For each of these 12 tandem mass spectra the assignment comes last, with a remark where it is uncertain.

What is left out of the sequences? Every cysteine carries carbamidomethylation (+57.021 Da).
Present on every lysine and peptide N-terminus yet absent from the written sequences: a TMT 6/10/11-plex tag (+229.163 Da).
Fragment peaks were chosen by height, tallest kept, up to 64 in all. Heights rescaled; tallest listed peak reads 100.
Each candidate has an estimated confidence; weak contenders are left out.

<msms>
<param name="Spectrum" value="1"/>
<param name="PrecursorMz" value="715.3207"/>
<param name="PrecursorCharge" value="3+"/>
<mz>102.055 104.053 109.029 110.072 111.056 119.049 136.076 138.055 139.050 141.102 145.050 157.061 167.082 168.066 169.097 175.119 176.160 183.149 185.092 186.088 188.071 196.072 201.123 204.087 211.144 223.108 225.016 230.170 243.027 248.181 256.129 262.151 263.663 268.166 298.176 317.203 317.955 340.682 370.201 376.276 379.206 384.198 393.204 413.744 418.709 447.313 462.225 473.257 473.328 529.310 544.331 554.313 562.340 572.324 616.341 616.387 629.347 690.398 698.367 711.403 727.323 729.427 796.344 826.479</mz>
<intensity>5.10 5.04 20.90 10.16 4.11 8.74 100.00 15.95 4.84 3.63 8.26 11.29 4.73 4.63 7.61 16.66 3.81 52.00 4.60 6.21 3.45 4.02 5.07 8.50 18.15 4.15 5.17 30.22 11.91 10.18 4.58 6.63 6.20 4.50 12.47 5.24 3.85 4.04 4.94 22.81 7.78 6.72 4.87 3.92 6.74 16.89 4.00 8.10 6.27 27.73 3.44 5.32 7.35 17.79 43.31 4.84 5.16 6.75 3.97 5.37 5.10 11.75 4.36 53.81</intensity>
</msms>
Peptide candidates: {"SSS[+79.9663]VGS[+79.9663]SSSYPISPAVSR": 0.20, "SS[+79.9663]SVGS[+79.9663]SSSYPISPAVSR": 0.20, "SSS[+79.9663]VGSSS[+79.9663]SYPISPAVSR": 0.10, "SS[+79.9663]SVGSSS[+79.9663]SYPISPAVSR": 0.10, "another sequence or form": 0.40}
Annotated peaks, taking the likeliest candidate: 175.119 y1, 262.151 y2, 529.310 y5, 616.341 y6, 729.427 y7, 826.479 y8, 413.744 y8++, 317.203 b1, 727.323 b5, 473.257 b3-H3PO4, 572.324 b4-H3PO4, 629.347 b5-H3PO4, 796.344 b6-H3PO4, 141.102 int(PA-CO), 167.082 int(SP-H2O), 169.097 int(PA), 183.149 int(PI-CO), 185.092 int(SP), 201.123 int(IS), 211.144 int(PI), 256.129 int(SPA), 268.166 int(PAV), 298.176 int(PIS), 136.076 imm(Y), 230.170 whole tag

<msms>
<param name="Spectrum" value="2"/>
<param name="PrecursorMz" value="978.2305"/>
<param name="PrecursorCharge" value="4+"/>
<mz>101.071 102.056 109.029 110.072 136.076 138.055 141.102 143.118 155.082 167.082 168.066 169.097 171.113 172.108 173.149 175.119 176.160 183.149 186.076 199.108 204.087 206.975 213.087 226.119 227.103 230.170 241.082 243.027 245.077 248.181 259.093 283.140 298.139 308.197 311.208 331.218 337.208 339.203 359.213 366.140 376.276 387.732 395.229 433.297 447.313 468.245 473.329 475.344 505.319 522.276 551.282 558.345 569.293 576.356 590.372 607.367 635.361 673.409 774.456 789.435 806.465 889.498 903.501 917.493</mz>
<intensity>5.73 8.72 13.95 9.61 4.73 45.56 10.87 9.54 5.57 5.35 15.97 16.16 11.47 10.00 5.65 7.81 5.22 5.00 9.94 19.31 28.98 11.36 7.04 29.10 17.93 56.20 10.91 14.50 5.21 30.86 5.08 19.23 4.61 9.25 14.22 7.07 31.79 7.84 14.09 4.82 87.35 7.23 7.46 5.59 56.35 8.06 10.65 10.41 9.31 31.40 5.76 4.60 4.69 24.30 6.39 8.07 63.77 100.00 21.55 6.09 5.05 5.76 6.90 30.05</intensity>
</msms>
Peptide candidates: none found

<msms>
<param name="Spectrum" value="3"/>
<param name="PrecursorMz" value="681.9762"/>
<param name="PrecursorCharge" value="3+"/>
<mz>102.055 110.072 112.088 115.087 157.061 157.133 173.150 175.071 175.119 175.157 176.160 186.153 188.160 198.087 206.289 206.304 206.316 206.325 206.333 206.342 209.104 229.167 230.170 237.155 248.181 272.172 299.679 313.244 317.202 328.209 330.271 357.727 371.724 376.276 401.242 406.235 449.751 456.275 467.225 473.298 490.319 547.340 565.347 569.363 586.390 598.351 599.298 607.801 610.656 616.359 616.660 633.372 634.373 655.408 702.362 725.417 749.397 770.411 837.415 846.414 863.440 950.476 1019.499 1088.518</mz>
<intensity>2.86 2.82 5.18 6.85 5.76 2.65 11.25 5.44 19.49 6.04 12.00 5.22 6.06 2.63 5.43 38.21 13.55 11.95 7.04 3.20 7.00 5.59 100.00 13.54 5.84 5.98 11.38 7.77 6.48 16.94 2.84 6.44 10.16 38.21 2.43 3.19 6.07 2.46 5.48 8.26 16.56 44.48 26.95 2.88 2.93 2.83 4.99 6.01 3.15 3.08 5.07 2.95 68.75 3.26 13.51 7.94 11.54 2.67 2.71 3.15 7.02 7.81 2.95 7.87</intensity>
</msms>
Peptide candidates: {"SRLS[+79.9663]SSS[+79.9663]SNDSGNK": 0.45, "SRLS[+79.9663]SS[+79.9663]SSNDSGNK": 0.35, "SRLS[+79.9663]SSSS[+79.9663]NDSGNK": 0.10, "SRLS[+79.9663]S[+79.9663]SSSNDSGNK": 0.05}
Annotated peaks, taking the likeliest candidate: 376.276 y1, 490.319 y2, 547.340 y3, 634.373 y4, 749.397 y5, 863.440 y6, 950.476 y7, 317.202 b1, 473.298 b2, 237.155 b2++, 586.390 b3, 616.359 y4-H2O, 846.414 y6-NH3, 467.225 y7-NH3++, 1019.499 y8-H3PO4, 456.275 b2-NH3, 569.363 b3-NH3, 655.408 b4-H3PO4, 328.209 b4-H3PO4++, 371.724 b5-H3PO4++, 157.061 int(SS-H2O), 175.071 int(SS), 112.088 imm(R-NH3), 230.170 whole tag

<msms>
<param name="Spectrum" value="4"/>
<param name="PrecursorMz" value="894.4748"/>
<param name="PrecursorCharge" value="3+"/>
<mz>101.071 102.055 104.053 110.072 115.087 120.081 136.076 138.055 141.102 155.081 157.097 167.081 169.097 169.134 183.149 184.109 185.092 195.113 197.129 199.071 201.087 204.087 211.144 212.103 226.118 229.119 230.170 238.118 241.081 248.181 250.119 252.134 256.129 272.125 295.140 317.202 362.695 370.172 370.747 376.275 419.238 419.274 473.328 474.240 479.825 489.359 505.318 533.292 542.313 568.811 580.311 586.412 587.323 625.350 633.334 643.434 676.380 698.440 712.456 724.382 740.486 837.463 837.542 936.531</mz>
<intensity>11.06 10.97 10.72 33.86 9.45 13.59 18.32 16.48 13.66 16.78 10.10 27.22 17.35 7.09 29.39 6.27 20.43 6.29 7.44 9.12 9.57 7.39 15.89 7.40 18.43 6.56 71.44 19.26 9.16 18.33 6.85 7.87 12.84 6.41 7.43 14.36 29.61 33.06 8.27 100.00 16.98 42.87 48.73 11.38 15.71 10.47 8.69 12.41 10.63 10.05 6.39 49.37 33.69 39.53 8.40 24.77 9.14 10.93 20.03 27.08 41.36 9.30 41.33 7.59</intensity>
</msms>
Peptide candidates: unidentified

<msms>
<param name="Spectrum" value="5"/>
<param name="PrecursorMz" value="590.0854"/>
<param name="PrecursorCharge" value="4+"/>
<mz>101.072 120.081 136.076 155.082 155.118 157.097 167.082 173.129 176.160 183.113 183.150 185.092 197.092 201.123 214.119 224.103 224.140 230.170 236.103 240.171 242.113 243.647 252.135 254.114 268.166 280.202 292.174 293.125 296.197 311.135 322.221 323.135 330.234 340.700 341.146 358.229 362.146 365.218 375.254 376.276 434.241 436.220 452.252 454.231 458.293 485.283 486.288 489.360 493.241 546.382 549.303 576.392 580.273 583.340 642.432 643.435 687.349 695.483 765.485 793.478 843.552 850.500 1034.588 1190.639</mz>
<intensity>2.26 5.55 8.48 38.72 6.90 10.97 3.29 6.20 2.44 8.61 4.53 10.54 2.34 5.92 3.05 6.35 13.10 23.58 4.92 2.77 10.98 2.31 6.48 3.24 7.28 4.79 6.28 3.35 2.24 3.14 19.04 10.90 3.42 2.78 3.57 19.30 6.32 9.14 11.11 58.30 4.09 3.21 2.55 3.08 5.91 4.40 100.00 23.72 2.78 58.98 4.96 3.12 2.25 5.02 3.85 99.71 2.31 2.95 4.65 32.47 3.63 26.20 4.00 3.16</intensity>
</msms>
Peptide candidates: {"QQPPLGPSS[+79.9663]SLLSLPGLK": 0.45, "QQPPLGPSSS[+79.9663]LLSLPGLK": 0.40, "QQPPLGPS[+79.9663]SSLLSLPGLK": 0.05}
Annotated peaks, taking the likeliest candidate: 376.276 y1, 489.360 y2, 546.382 y3, 643.435 y4, 322.221 y4++, 843.552 y6, 358.229 b1, 486.288 b2, 583.340 b3, 793.478 b5, 850.500 b6, 1034.588 b8, 1190.639 b10-H3PO4, 330.234 a1, 458.293 a2, 765.485 a5, 155.082 int(GP), 157.097 int(PS-CO), 167.082 int(PS-H2O), 173.129 int(SL-CO), 183.113 int(SL-H2O), 185.092 int(PS), 201.123 int(SL), 224.103 int(GPS-H2O), 242.113 int(GPS), 268.166 int(PLG), 365.218 int(PPLG), 452.252 int(PLGPS), 549.303 int(PPLGPS), 101.072 imm(Q), 230.170 whole tag

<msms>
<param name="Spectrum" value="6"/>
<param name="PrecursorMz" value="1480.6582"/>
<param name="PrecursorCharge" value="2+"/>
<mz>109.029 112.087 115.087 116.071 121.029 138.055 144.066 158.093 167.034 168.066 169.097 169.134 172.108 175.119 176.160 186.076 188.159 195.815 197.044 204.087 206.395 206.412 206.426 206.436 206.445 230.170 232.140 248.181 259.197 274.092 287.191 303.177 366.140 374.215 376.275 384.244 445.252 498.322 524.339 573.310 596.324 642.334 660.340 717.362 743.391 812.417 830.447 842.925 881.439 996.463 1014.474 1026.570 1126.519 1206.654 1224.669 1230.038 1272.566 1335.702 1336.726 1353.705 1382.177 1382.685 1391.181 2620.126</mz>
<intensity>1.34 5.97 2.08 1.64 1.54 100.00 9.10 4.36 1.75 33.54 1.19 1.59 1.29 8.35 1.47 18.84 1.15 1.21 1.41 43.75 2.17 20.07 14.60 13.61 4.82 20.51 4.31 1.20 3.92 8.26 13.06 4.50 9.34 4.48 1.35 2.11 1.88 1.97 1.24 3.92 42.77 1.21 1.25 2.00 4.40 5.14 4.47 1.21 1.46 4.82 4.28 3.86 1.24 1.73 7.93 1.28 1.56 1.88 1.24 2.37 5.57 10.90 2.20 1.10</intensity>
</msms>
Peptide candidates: none found

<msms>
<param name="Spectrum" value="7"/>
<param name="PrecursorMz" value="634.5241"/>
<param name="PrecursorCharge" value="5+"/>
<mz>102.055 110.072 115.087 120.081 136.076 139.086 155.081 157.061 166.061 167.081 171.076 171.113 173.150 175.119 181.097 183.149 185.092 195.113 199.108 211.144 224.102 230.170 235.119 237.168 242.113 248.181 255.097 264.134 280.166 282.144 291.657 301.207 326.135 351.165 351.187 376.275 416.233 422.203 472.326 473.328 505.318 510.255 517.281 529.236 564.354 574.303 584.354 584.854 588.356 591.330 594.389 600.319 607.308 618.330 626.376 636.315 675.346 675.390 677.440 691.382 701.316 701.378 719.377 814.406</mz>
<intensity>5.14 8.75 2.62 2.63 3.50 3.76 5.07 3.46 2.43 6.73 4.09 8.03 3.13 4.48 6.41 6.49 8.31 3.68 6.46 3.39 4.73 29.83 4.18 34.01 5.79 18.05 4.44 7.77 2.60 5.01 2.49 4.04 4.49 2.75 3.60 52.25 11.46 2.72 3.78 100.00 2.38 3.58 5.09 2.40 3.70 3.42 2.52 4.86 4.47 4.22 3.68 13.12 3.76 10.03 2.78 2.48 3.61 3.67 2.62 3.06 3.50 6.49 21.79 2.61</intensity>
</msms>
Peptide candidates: no confident match

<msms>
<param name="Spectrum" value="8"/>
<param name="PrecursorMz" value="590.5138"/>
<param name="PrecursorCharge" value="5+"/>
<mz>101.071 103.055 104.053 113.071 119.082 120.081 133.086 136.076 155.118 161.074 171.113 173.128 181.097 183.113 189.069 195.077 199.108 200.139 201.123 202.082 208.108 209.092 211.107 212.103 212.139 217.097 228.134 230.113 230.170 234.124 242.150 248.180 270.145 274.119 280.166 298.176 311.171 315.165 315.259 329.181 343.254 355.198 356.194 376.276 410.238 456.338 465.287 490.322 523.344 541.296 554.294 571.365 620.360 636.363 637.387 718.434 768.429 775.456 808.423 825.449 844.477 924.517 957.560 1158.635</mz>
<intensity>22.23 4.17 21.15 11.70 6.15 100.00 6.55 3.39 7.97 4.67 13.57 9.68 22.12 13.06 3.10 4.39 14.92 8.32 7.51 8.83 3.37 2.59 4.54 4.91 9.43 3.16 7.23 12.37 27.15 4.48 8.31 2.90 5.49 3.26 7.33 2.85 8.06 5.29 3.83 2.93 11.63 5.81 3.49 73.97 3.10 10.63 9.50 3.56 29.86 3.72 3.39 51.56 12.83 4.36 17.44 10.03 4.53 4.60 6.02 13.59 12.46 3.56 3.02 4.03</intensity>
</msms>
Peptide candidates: no peptide assigned

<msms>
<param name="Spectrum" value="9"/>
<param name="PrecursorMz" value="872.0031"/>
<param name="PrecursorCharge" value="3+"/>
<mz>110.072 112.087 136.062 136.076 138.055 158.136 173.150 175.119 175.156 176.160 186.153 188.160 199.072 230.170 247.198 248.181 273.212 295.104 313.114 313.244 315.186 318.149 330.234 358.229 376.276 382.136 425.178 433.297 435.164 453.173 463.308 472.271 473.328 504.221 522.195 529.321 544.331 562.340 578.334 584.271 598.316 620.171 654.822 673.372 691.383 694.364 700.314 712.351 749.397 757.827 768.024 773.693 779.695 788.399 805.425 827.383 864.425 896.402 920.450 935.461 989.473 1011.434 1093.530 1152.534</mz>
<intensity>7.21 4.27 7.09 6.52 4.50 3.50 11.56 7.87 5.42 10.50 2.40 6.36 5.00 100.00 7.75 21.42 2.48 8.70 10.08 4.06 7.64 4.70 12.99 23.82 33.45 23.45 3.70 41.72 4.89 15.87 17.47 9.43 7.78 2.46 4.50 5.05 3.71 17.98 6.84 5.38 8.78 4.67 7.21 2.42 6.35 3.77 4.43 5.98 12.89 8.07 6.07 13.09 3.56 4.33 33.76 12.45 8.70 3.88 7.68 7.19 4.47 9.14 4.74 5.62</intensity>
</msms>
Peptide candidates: no peptide assigned

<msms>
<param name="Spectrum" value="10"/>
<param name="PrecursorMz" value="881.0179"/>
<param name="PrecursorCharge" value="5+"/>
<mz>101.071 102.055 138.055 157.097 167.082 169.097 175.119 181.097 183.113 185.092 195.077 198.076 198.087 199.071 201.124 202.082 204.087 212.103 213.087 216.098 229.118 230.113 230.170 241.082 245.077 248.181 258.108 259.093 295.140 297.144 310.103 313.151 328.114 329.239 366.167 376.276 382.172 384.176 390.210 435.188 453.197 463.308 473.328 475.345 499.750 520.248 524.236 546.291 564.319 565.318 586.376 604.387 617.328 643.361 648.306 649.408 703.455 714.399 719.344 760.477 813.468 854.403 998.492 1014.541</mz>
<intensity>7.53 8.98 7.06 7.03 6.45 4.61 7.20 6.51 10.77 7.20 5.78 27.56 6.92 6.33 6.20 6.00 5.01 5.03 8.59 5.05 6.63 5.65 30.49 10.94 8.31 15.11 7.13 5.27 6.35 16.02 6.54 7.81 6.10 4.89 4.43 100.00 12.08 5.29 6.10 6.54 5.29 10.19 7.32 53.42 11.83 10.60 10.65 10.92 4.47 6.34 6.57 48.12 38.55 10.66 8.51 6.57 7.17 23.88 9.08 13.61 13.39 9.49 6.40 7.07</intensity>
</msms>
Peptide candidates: unknown

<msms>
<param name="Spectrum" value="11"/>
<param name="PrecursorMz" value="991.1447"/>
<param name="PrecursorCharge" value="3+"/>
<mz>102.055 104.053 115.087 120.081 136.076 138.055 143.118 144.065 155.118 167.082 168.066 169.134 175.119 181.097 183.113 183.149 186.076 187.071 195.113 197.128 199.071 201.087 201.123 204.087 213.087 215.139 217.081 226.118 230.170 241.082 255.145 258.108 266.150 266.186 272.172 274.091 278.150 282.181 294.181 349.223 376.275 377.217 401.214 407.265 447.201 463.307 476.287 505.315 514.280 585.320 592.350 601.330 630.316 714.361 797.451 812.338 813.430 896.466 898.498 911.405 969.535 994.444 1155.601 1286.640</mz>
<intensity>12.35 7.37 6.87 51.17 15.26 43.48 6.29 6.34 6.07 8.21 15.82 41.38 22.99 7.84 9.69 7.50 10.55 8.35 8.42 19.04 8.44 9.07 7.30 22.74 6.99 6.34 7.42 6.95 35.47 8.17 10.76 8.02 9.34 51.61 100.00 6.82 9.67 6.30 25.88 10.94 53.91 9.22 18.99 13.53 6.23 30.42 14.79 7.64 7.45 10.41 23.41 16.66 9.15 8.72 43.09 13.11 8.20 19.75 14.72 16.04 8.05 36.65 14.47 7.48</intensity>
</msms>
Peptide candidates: unassigned

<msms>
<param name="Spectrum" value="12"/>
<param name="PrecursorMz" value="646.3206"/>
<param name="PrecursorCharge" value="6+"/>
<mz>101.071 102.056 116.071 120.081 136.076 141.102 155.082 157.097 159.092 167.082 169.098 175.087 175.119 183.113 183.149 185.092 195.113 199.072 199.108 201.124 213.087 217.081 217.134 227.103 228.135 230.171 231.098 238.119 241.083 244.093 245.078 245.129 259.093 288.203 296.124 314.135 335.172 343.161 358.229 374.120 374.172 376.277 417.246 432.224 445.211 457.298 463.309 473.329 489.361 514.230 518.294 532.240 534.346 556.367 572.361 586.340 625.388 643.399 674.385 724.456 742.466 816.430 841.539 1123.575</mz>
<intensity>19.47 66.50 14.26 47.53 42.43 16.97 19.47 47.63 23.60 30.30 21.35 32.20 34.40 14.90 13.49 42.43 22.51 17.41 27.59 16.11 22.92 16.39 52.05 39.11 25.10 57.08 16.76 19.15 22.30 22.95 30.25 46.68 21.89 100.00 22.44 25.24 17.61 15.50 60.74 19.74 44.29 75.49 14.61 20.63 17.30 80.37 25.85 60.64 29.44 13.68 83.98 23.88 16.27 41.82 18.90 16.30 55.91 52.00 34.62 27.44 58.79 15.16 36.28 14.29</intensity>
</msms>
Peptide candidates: unassigned

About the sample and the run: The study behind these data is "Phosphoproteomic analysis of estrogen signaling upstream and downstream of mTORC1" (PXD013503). The biological source of the sample is Homo sapiens. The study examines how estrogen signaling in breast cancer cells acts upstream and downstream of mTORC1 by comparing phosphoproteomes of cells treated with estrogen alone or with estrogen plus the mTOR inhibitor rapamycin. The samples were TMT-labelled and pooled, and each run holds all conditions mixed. Cells digested with trypsin, TMT-labelled, phosphopeptide-enriched and fractionated; LC-MS/MS on a Q Exactive. Instrument used: Q Exactive.